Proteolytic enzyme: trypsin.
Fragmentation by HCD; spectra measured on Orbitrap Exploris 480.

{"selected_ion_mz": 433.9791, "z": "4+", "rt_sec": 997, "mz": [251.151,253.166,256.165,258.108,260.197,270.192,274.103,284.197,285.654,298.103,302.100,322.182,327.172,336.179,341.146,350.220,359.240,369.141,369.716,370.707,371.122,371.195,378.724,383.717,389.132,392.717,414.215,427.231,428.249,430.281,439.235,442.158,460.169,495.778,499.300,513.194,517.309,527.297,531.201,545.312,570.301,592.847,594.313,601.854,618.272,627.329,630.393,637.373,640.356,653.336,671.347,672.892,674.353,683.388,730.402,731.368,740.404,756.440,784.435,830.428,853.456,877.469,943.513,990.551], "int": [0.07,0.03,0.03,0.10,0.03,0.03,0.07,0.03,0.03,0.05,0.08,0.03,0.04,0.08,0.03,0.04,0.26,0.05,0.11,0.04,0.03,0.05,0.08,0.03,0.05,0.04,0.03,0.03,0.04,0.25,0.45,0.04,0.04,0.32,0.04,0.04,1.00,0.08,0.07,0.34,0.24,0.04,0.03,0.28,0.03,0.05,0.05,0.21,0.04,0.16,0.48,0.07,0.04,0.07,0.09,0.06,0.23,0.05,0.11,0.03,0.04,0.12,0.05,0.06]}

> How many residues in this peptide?
Number of residues: 18.

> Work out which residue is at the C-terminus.
Lysine, K.

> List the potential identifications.
SGEDAALVIHGHGTGALK
Confidence: 99%

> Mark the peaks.
* 256.165 = int. AAL
* 258.108 = int. DAA
* 260.197 = y2
* 274.103 = b3
* 284.197 = int. ALV
* 302.100 = int. GED
* 350.220 = int. VIH
* 370.707 = y8(2+)
* 371.122 = b4-H2O
* 371.195 = int. DAAL
* 389.132 = b4
* 439.235 = y9(2+)
* 442.158 = b5-H2O
* 460.169 = b5
* 495.778 = y10(2+)
* 513.194 = b6-H2O
* 531.201 = b6
* 545.312 = y11(2+)
* 592.847 = y12-H2O(2+)
* 601.854 = y12(2+)
* 637.373 = y13(2+)
* 672.892 = y14(2+)
* 683.388 = y7
* 730.402 = y15(2+)
* 740.404 = y8
* 877.469 = y9
* 990.551 = y10
Apparently also in the isolation window: IRQGDTLSAIAR (3+), giving b2 270.192, y3 359.240, y5 517.309, b5 570.301, y6 630.393, b6 671.347, b7 784.435